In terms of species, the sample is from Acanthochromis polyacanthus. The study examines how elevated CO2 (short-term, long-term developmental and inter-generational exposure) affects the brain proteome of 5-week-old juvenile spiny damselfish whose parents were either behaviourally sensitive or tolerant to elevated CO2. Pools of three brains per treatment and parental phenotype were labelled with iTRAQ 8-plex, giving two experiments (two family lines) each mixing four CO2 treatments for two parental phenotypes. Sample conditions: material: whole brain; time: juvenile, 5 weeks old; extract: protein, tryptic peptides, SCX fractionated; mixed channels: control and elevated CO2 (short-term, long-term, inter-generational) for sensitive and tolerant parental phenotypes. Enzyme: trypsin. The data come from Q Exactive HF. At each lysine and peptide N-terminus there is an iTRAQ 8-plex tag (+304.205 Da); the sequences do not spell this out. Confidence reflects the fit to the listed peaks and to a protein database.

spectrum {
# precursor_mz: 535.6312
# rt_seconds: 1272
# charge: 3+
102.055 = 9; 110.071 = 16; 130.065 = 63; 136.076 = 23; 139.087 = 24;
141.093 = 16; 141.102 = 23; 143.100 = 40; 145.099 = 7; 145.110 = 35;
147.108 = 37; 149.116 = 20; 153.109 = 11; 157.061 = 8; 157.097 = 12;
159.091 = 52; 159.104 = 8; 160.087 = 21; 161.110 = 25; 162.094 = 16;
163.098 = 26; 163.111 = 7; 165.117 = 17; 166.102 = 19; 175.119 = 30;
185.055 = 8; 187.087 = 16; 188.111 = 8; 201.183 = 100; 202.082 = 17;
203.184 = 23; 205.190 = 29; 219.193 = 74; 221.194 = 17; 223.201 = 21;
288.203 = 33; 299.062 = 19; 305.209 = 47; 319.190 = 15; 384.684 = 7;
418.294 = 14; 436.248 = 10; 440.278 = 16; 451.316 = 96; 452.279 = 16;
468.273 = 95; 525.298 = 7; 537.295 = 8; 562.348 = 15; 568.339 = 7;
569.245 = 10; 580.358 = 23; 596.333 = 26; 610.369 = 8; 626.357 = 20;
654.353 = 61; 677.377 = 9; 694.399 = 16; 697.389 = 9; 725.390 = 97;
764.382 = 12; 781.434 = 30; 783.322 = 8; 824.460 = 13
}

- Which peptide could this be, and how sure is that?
  YWAVSNEK
Estimated confidence: near certain, 99%

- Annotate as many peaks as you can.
  * 102.055 = immonium E
* 136.076 = immonium Y
* 159.091 = immonium W
* 305.209 = cleaved tag
* 440.278 = a1
* 451.316 = y1
* 468.273 = b1
* 562.348 = y2-H2O
* 580.358 = y2
* 626.357 = a2
* 654.353 = b2
* 677.377 = y3-NH3
* 694.399 = y3
* 697.389 = a3
* 725.390 = b3
* 781.434 = y4
* 824.460 = b4